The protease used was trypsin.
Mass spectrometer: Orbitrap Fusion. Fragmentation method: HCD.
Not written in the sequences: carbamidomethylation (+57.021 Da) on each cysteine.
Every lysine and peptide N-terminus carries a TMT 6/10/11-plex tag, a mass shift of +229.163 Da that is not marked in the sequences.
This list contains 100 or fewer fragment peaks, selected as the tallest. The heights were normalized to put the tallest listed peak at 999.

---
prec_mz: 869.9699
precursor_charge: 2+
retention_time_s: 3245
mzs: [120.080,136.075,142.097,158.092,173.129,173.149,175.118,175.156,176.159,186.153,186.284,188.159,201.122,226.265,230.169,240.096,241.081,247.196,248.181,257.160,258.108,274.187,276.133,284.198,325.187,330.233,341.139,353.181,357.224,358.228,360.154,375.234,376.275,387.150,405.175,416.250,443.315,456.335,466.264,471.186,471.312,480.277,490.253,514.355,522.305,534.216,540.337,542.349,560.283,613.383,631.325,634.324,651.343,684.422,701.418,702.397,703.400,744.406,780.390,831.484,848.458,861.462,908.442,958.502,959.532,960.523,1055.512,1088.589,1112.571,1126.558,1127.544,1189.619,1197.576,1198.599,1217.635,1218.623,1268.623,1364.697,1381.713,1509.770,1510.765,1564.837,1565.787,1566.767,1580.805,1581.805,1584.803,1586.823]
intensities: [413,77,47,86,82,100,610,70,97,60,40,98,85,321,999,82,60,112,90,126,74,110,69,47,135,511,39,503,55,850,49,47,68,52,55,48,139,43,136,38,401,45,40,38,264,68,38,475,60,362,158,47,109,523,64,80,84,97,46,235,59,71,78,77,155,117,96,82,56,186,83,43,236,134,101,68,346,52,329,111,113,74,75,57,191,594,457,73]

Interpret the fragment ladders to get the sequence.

The neutral mass calculated from the precursor m/z 869.9699 and charge 2+ is 1737.925 Da.

The y ladder begins at 19.018 (water plus a proton) and is read from the C-terminus:
y1 175.118: +156.100 = R
y2 274.187: +99.069 = V
y3 375.234: +101.047 = T
y4 522.305: +147.071 = F
y5 651.343: +129.038 = E
y6 780.390: +129.047 = E
y7 908.442: +128.052 = Q
y8 1055.512: +147.070 = F
y9 1126.558: +71.046 = A
y10 1197.576: +71.018 = A
y11 1268.623: +71.047 = A
y12 1381.713: +113.090 = L/I
Last y ion to whole peptide (MH+): 357.22 = Q with the terminal +229.16

The b ions, taken from the N-terminus, build up from a proton (1.007):
b1 358.228: +357.221 = Q with the terminal +229.16
b2 471.312: +113.084 = L/I
b3 542.349: +71.037 = A
b4 613.383: +71.034 = A
b5 684.422: +71.039 = A
b6 831.484: +147.062 = F
b8 1088.589: +257.105 = possibly A + W, or E + Q
b9 1217.635: +129.046 = E
b10 1364.697: +147.062 = F
What remains between the final b ion and the whole peptide (MH+, less water)? 356.22 = a stretch that the mass alone does not identify

Peptide match QLAAAFQEEFTVR; calc. mass 1737.925 Da. The steps do not tell L from I, so the letters chosen there are not shown by the ladders.

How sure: 0.99
What each peak is: [(120.080, "F immonium"), (158.092, "y1-NH3"), (173.129, "internal-TV-CO"), (175.118, "y1"), (201.122, "internal-TV"), (230.169, "tag ion"), (240.096, "internal-QE-H2O"), (257.160, "y2-NH3"), (258.108, "internal-QE"), (274.187, "y2"), (276.133, "internal-FQ"), (330.233, "a1"), (357.224, "y3-H2O"), (358.228, "b1"), (375.234, "y3"), (387.150, "internal-QEE"), (405.175, "internal-FQE"), (443.315, "a2"), (471.312, "b2"), (514.355, "a3"), (522.305, "y4"), (534.216, "internal-FQEE"), (542.349, "b3"), (613.383, "b4"), (634.324, "y5-NH3"), (651.343, "y5"), (684.422, "b5"), (780.390, "y6"), (831.484, "b6"), (861.462, "precursor-NH3^2"), (908.442, "y7"), (1055.512, "y8"), (1088.589, "b8"), (1126.558, "y9"), (1197.576, "y10"), (1217.635, "b9"), (1268.623, "y11"), (1364.697, "b10"), (1381.713, "y12")]